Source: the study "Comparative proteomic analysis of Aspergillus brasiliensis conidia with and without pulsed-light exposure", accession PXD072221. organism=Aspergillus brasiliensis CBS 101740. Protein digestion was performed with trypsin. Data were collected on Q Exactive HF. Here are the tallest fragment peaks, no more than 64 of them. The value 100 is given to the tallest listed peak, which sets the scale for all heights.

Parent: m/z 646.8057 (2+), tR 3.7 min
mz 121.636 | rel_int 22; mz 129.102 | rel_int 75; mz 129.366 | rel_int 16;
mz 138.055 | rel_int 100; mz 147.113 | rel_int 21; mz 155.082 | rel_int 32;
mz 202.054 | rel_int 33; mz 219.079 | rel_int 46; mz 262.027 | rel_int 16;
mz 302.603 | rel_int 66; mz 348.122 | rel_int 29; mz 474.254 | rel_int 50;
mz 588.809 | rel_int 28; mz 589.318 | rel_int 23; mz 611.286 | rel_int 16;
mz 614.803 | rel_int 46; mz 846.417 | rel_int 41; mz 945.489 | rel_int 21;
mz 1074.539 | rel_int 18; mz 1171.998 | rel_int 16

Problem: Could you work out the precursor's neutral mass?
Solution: Applying (m/z − 1.00728) × 2 yields 1291.597 Da.

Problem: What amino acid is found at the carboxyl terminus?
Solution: Residue: lysine (K).

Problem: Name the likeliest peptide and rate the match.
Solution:
1. AM[Oxidation]EVDEKPTEK	99%

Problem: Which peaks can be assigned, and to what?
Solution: 147.113 -> y1, 474.254 -> y4, 846.417 -> y7, 945.489 -> y8, 1074.539 -> y9, 611.286 -> y10^2+, 219.079 -> b2, 348.122 -> b3, 129.102 -> y1-H2O, 155.082 -> b2-CH4SO, 614.803 -> prec-CH4SO^2+

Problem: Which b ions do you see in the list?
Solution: b2 and b3.

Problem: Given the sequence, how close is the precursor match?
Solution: Error +0.2 ppm vs. calculated m/z 646.8056.